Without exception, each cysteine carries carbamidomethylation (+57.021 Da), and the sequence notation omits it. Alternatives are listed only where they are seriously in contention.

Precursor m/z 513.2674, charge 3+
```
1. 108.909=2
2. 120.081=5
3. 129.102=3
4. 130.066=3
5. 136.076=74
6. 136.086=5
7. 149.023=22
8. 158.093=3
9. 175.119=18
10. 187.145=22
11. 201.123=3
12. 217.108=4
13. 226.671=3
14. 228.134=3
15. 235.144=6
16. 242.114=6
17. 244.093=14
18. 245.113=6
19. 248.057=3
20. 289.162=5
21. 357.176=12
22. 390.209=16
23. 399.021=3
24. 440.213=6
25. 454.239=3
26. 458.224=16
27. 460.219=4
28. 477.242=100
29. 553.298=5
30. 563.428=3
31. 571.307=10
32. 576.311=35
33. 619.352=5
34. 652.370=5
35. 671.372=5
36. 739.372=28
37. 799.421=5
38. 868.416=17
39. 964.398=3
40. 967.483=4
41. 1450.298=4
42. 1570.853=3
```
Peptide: TLNELVEYVSTNR
Probability correct: 99%
PTMs: none
Theoretical neutral mass: 1536.7784 Da
Precursor error: +1.3 ppm
Intensity explained: 80%
Cleavages seen: 9 of 12
Source protein: Serine/threonine-protein phosphatase 2A 56 kDa regulatory subunit alpha isoform (PPP2R5A, Q15172)
Position in protein: 100-112
Precursor neutral mass: 1536.780 Da
Matched peaks: 136.076 -> imm. Y; 158.093 -> y1-NH3; 175.119 -> y1; 187.145 -> a2; 228.134 -> LN internal; 244.093 -> NE internal; 289.162 -> y2; 357.176 -> LNE internal; 390.209 -> y3; 440.213 -> b4-H2O; 458.224 -> b4; 460.219 -> y4-NH3; 477.242 -> y4; 553.298 -> b5-H2O; 571.307 -> b5; 576.311 -> y5; 652.370 -> b6-H2O; 739.372 -> y6; 799.421 -> b7; 868.416 -> y7; 967.483 -> y8

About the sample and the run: organism=Homo sapiens. Conditions of this sample: run type: fraction series; strain: Hep3B; material: cells; health: hepatocellular carcinoma; method: Q Exactive, data-dependent LC-MS/MS; fraction: fraction 11. MS2 fragmentation method: HCD.